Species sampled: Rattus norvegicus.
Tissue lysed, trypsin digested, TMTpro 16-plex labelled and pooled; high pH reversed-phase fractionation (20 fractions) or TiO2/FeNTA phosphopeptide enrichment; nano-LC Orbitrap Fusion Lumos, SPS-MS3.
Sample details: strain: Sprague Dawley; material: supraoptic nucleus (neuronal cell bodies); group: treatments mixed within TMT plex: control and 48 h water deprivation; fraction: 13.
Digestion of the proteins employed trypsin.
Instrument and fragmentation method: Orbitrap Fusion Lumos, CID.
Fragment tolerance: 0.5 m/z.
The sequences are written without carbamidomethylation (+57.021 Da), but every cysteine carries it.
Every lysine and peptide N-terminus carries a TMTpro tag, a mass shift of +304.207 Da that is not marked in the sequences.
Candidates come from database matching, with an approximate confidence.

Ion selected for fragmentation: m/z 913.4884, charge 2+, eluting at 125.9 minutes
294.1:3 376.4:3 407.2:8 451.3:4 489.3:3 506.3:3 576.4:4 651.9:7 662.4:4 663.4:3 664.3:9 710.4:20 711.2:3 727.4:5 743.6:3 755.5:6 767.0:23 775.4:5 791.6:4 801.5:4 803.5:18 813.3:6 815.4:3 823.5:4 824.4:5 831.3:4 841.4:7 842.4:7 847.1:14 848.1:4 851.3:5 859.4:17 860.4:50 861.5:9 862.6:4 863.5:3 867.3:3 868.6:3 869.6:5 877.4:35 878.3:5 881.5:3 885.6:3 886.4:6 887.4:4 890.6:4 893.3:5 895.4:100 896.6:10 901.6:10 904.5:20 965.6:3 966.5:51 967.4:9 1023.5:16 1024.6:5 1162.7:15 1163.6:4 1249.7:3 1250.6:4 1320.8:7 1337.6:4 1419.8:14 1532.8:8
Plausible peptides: {"ALSGGLYPVSAVLCD": 0.99}
PTMs: only the fixed ones | Precursor error: +0.3 ppm | Matched intensity: 43% | Backbone bonds with an ion: 9 of 14 | From protein: Ornithine aminotransferase, mitochondrial (Oat, P04182) | Position in protein: 293-307 | Protein's organism: Rattus norvegicus | Termini: one end was not made by the enzyme | Order taken from the database: A1-L2, G4-L6, P8-V9, C14-D15
Fragment ions: 294.1: y2+, 407.2: y3+, 506.3: y4+, 664.3: y6+, 860.4: y8+, 1023.5: y9+, 1250.6: y12+, 1337.6: y13+, 489.3: b2+, 576.4: b3+, 803.5: b6+, 966.5: b7+, 1162.7: b9+, 1249.7: b10+, 1320.8: b11+, 1419.8: b12+, 1532.8: b13+, 662.4: a5+, 775.4: a6+, 904.5: precursor-H2O++, 861.5: y8+ isotope, 967.4: b7+ isotope, 1024.6: y9+ isotope, 1163.6: b9+ isotope